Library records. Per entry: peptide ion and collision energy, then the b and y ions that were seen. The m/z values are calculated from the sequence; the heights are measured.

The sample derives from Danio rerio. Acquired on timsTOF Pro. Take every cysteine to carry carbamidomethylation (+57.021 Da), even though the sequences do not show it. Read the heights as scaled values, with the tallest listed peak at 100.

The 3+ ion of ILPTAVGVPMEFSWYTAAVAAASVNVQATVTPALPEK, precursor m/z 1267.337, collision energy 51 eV
373.208: 94 "y(3)+"
425.276: 44 "b(4)+"
486.292: 29 "y(4)+"
496.313: 57 "b(5)+"
557.329: 31 "y(5)+"
595.381: 62 "b(6)+"
652.403: 55 "b(7)+"
654.382: 82 "y(6)+"
684.380: 13 "y(13)++"
733.914: 32 "y(14)++"
751.471: 100 "b(8)+"
755.430: 55 "y(7)+"
777.430: 24 "y(15)++"
848.467: 94 "y(17)++"
854.498: 21 "y(8)+"
955.546: 64 "y(9)+"
979.565: 48 "b(10)+"
1026.583: 25 "y(10)+"
1055.081: 43 "y(22)++"
1108.607: 24 "b(11)+"
1154.642: 35 "y(11)+"
1342.708: 21 "b(13)+"
1367.753: 15 "y(13)+"

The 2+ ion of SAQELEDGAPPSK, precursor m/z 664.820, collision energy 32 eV
234.145: 12 "y(2)+"
287.135: 10 "b(3)+"
331.198: 39 "y(3)+"
416.178: 13 "b(4)+"
428.250: 100 "y(4)+"
499.287: 18 "y(5)+"
529.262: 18 "b(5)+"
556.309: 25 "y(6)+"
658.304: 3 "b(6)+"
671.336: 17 "y(7)+"
800.378: 19 "y(8)+"
830.353: 9 "b(8)+"
901.390: 12 "b(9)+"
913.463: 11 "y(9)+"
1042.505: 3 "y(10)+"
1170.564: 8 "y(11)+"
1241.601: 4 "y(12)+"

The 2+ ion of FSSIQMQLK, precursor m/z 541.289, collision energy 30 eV
260.197: 56 "y(2)+"
322.140: 60 "b(3)+"
388.255: 65 "y(3)+"
519.296: 94 "y(4)+"
563.282: 55 "b(5)+"
647.354: 100 "y(5)+"
760.439: 55 "y(6)+"
822.381: 35 "b(7)+"
847.471: 94 "y(7)+"
934.503: 18 "y(8)+"